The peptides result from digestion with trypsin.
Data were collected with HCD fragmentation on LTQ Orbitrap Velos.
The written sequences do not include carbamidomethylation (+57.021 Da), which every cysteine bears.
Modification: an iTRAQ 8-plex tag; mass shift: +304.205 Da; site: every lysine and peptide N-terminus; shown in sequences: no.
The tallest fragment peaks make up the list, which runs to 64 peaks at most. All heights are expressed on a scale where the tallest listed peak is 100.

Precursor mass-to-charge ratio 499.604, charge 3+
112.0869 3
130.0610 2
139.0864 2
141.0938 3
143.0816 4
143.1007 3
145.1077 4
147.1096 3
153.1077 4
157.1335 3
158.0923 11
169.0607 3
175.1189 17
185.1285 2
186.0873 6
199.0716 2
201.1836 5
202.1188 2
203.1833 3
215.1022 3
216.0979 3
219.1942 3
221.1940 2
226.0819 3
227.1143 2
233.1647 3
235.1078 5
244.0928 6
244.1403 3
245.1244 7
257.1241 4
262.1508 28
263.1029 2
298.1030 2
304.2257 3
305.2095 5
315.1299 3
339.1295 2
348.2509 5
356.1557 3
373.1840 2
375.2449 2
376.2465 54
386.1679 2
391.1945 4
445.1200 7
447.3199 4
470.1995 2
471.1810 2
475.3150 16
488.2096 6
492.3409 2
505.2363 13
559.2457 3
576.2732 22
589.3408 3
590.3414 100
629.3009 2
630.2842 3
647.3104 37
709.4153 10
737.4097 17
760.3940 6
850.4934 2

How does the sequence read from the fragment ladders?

The precursor at m/z 499.604 with charge 3+ has a neutral mass of 1495.790 Da.

y series, read from the C-terminus, starting from water plus a proton (19.018):
y1 175.1189: +156.1011 = R
y2 262.1508: +87.0319 = S
y3 391.1945: +129.0437 = E
y4 505.2363: +114.0418 = N
y5 576.2732: +71.0369 = A
y6 647.3104: +71.0372 = A
y7 760.3940: +113.0836 = L/I
End of the y ladder to MH+: 736.40 = an unresolved gap

b series, N-terminal residue first, counted from a proton (1.007):
b1 376.2465: +375.2392 = A with the terminal +304.21
b2 475.3150: +99.0685 = V
b3 590.3414: +115.0264 = D
b4 737.4097: +147.0683 = F
b5 850.4934: +113.0837 = L/I

The matching sequence is AVDFLAANESR, which has a calculated mass of 1495.794 Da. The ladders do not distinguish L from I.

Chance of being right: 99%
Annotation: 112.0869: R-NH3 immonium, 143.0816: AA internal, 157.1335: LA-CO internal, 158.0923: y1-NH3, 175.1189: y1, 185.1285: LA internal, 186.0873: AN internal, 215.1022: VD internal, 216.0979: NE-CO internal, 226.0819: NE-H2O internal, 235.1078: DF-CO internal, 244.0928: NE internal, 244.1403: y2-H2O, 245.1244: y2-NH3, 257.1241: AAN internal, 262.1508: y2, 263.1029: DF internal, 305.2095: whole tag, 315.1299: ANE internal, 348.2509: a1, 373.1840: y3-H2O, 376.2465: b1, 386.1679: AANE internal, 391.1945: y3, 447.3199: a2, 475.3150: b2, 488.2096: y4-NH3, 505.2363: y4, 559.2457: y5-NH3, 576.2732: y5, 590.3414: b3, 629.3009: y6-H2O, 630.2842: y6-NH3, 647.3104: y6, 709.4153: a4, 737.4097: b4, 760.3940: y7, 850.4934: b5